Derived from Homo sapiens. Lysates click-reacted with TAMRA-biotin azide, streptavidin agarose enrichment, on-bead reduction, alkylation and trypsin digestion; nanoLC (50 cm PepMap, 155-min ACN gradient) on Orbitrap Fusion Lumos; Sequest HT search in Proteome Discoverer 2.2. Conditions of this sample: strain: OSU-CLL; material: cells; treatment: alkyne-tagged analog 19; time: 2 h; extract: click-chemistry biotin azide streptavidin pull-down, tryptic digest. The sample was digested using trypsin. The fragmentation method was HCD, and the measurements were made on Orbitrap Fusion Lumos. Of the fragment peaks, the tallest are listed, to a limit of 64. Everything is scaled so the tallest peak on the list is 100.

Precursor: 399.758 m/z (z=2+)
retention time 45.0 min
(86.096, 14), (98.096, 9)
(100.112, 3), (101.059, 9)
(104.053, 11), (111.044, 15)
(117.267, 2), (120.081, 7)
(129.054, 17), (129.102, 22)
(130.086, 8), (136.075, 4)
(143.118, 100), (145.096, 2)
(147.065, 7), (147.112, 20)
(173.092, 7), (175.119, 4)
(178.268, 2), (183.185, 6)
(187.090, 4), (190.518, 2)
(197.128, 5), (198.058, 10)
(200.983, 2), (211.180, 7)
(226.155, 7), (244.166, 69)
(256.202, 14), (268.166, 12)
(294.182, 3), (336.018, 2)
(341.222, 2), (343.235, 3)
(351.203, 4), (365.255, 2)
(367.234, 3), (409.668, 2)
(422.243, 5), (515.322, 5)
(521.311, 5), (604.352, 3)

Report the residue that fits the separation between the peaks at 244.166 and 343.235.
Measured gap 99.069 versus residue mass 99.068: a match to valine (V).

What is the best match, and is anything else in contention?
KDLVVPK (good, 85%)

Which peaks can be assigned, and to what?
147.112 is y1 | 244.166 is y2 | 343.235 is y3 | 129.102 is y1-H2O | 130.086 is y1-NH3 | 226.155 is y2-H2O | 86.096 is imm. L/I

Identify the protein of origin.
Testis-expressed protein 13C (TEX13C, A0A0J9YWL9), residues 507 to 513.